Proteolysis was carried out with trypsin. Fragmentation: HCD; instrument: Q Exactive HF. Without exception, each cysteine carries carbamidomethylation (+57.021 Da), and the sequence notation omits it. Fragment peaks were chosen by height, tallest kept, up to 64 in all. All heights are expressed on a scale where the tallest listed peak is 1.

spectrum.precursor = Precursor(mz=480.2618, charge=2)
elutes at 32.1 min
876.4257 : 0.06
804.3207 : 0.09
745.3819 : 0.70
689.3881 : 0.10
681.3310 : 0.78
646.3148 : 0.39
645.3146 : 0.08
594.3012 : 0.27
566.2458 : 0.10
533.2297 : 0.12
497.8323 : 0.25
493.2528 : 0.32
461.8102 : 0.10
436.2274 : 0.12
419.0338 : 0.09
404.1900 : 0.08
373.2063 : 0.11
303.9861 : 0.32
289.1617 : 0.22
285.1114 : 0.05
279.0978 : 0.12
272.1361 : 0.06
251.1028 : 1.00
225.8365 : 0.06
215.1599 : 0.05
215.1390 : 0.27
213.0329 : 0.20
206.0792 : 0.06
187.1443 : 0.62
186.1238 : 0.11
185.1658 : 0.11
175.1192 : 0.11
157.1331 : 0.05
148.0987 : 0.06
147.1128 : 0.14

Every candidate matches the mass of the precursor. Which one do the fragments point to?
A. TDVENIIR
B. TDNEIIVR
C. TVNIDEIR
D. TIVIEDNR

TIVIEDNR, option D.

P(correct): 99%
Peak assignments: 175.1192 y1+ +R | 289.1617 y2+ +N | 404.1900 y3+ +D | 533.2297 y4+ +E | 646.3148 y5+ +I | 745.3819 y6+ +V | 215.1390 b2+ +TI | 272.1361 y2-NH3+ | 187.1443 a2+